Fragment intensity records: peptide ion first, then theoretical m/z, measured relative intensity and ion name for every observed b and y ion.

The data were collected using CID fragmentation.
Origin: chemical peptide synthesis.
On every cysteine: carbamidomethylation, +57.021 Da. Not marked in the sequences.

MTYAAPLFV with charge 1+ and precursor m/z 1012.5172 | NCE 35
475.2915 100 y4
538.2330 8 b5
546.3286 12 y5
617.3657 4 y6
635.2858 2 b6
748.3698 15 b7
780.4291 6 y7
895.4382 56 b8

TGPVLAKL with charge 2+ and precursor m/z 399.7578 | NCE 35
132.1019 4 y1
159.0764 4 b2
260.1969 7 y2
320.7232 100 y6++
331.2340 8 y3
334.2105 4 b7++
349.2340 3 y7++
355.1976 5 b4
444.3181 11 y4
468.2816 6 b5
539.3188 7 b6
543.3865 4 y5
640.4392 10 y6
667.4138 9 b7
697.4607 2 y7

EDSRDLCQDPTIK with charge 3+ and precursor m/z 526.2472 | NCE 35
181.1259 1 y3++
229.6523 3 y4++
244.6086 5 b4++
260.1969 2 y2
287.1658 2 y5++
351.1951 20 y6++
358.6641 17 b6++
361.2445 1 y3
431.2104 33 y7++
438.6794 7 b7++
458.2973 32 y4
488.2100 5 b4
502.7087 5 b8++
545.2659 2 y9++
560.2222 11 b9++
573.3243 46 y5
623.3165 1 y10++
666.8325 11 y11++
701.3828 100 y6
715.8145 6 b12++
716.3210 4 b6
724.3459 1 y12++
861.4135 37 y7
876.3516 1 b7

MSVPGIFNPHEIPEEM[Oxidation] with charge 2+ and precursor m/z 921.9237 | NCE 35
521.1912 23 y4
585.3065 1 b6
634.2753 4 y5
714.8268 2 y12++
732.3749 2 b7
763.3179 100 y6
774.8794 2 b14++
812.8875 9 y14++
839.4007 5 b15++
846.4178 2 b8
856.4034 1 y15++
900.3768 2 y7
997.4295 7 y8
1111.4724 7 y9
1209.5721 1 b11
1258.5409 9 y10
1322.6561 18 b12
1525.6991 4 y13
1548.7516 1 b14

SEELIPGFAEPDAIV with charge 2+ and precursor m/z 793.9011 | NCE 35
346.1245 3 b3
459.2086 13 b4
514.2871 4 y5
572.2926 44 b5
643.3297 5 y6
669.3454 3 b6
714.3668 3 y7
726.3668 5 b7
873.4352 3 b8
944.4724 6 b9
1015.5095 100 y10
1073.5150 5 b10
1128.5935 3 y11
1356.6318 2 b13

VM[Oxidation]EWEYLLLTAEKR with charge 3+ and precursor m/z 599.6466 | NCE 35
247.1111 7 b2
302.6743 1 y5++
303.2139 9 y2
359.2163 3 y6++
376.1537 4 b3
415.7584 3 y7++
432.2565 3 y3
472.3004 3 y8++
503.2936 7 y4
553.8320 9 y9++
562.2330 4 b4
604.3413 8 y5
618.3533 12 y10++
691.2756 1 b5
711.3930 21 y11++
717.4254 9 y6
775.9143 100 y12++
811.9103 3 b13++
830.5094 5 y7
849.4320 59 y13++
854.3389 4 b6
943.5935 1 y8
967.4230 5 b7
1080.5071 4 b8

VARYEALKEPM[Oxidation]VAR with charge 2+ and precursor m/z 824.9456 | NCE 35
327.2139 13 b3
345.2245 2 y3
490.2773 3 b4
580.3106 2 y10++
589.3126 59 y5
619.3198 37 b5
652.8370 2 b11++
661.8423 3 y11++
690.3569 8 b6
702.3712 3 b12++
718.3552 9 y6
737.8898 2 b13++
739.8928 3 y12++
775.4114 25 y13++
803.4410 15 b7
846.4502 7 y7
931.5359 30 b8
959.5342 5 y8
1030.5714 24 y9
1060.5786 100 b9
1159.6140 3 y10
1304.6667 2 b11
1322.6772 9 y11
1474.7722 8 b13

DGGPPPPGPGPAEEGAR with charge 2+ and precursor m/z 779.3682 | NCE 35
303.1775 3 y3
327.1299 2 b4
424.1827 7 b5
432.2201 4 y4
519.2542 1 y11++
521.2354 5 b6
561.2627 3 y5
567.7805 11 y12++
616.3069 26 y13++
618.2882 2 b7
664.8333 100 y14++
675.3097 10 b8
693.3441 17 y15++
721.8548 10 y16++
729.3526 6 y7
786.3741 1 y8
829.3839 2 b10
883.4268 24 y9
940.4483 9 y10
997.4738 1 b12
1037.5011 22 y11
1126.5164 3 b13
1134.5538 33 y12
1231.6066 25 y13
1255.5590 3 b14
1383.6176 3 b16

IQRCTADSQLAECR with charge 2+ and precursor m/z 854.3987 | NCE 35
335.1496 14 y2
398.2510 3 b3
464.1922 1 y3
530.7457 1 b9++
535.2293 3 y4
558.2817 1 b4
587.2877 2 b10++
648.3134 4 y5
730.3665 2 b6
733.8274 2 y12++
767.3428 1 b13++
776.3719 3 y6
797.8567 2 y13++
845.3934 100 b7
863.4040 66 y7
932.4254 1 b8
978.4309 5 y8
1049.4680 4 y9
1060.4840 4 b9
1150.5157 5 y10
1173.5681 6 b10
1244.6052 3 b11
1310.5464 4 y11
1373.6478 18 b12
1533.6785 1 b13

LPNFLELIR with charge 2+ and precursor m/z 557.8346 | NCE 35
175.1190 2 y1
211.1441 2 b2
288.2030 2 y2
325.1870 1 b3
401.2871 7 y3
452.7662 2 y7++
472.2554 6 b4
501.2926 100 y8++
530.3297 16 y4
585.3395 2 b5
643.4138 25 y5
714.3821 3 b6
790.4822 15 y6
827.4662 2 b7
904.5251 21 y7
940.5502 2 b8
1001.5778 4 y8

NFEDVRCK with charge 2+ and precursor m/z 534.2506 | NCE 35
262.1186 28 b2
281.6601 2 y4++
307.1435 5 y2
339.1736 3 y5++
391.1612 20 b3
403.6949 25 y6++
461.1978 2 b7++
463.2446 20 y3
477.2291 50 y7++
506.1881 20 b4
562.3130 55 y4
605.2566 2 b5
677.3399 59 y5
761.3577 9 b6
806.3825 100 y6
921.3883 7 b7
953.4509 2 y7

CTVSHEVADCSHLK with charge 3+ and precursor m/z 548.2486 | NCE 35
199.1315 1 y3++
242.6475 2 y4++
260.1969 5 y2
262.0856 9 b2
293.1261 4 b5++
322.6629 12 y5++
357.6474 24 b6++
361.1540 3 b3
380.1763 8 y6++
397.2558 5 y3
407.1816 13 b7++
415.6949 13 y7++
442.7002 7 b8++
448.1860 3 b4
465.2291 13 y8++
484.2878 16 y4
500.2137 13 b9++
529.7504 11 y9++
580.2290 3 b10++
585.2449 5 b5
598.2798 9 y10++
623.7450 3 b11++
641.7959 42 y11++
644.3185 23 y5
691.3301 100 y12++
692.2744 26 b12++
714.2875 13 b6
741.8539 15 y13++
748.8165 10 b13++
759.3454 36 y6
813.3560 10 b7
830.3825 45 y7
884.3931 4 b8
929.4509 12 y8
999.4200 4 b9
1058.4935 3 y9